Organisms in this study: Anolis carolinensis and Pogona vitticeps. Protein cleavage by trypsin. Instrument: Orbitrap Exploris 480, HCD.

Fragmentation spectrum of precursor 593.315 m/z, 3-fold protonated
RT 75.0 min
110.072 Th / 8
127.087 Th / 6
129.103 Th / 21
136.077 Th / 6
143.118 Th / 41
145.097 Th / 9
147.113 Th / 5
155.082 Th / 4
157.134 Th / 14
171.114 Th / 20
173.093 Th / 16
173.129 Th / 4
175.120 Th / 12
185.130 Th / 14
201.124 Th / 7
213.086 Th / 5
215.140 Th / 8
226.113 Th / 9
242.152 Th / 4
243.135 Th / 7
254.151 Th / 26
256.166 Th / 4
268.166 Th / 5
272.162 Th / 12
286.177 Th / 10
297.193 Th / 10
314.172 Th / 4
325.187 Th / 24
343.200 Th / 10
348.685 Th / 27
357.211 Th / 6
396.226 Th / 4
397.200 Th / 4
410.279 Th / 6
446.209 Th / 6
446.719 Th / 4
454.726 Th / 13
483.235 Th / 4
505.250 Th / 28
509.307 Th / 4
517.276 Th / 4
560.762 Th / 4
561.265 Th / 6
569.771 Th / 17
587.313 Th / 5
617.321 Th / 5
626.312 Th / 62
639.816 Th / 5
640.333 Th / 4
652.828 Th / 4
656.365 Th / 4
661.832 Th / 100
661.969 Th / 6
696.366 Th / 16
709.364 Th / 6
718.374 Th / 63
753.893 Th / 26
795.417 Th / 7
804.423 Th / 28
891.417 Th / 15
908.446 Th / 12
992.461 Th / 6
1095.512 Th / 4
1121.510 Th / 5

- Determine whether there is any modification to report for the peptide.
  No, none to report.

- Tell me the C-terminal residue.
  Arginine, symbol R.

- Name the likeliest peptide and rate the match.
  GLTALALETPDYMRAR
Conf.: secure
Alternatives: n/a

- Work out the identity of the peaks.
  y1+ = 175.120; y5+ = 696.366; y5++ = 348.685; y7+ = 908.446; y7++ = 454.726; y8++ = 505.250; y9++ = 569.771; y10++ = 626.312; y11++ = 661.832; y12++ = 718.374; y13++ = 753.893; y14++ = 804.423; b2+ = 171.114; b3+ = 272.162; b4+ = 343.200; y7-NH3+ = 891.417; y7-NH3++ = 446.209; y8-NH3+ = 992.461; y9-NH3+ = 1121.510; y9-H2O++ = 560.762; y11-H2O++ = 652.828; y12-H2O++ = 709.364; y14-H2O++ = 795.417; b3-H2O+ = 254.151; b4-H2O+ = 325.187; b6-H2O+ = 509.307; a2+ = 143.118; p-H2O+++ = 587.313; internal TA-CO = 145.097; internal TA-H2O = 155.082; internal AL-CO = 157.134; internal TA = 173.093; internal AL = 185.130; internal PD = 213.086; internal LT = 215.140; internal LE = 243.135; internal ALA = 256.166; internal LTA-H2O = 268.166; internal LTA = 286.177; internal ALE = 314.172; imm. Y = 136.077

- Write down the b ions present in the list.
  b2, b3 and b4.

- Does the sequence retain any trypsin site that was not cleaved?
  missed=1; after R14.

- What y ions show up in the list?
  y1, y5, y7, y8, y9, y10, y11, y12, y13 and y14.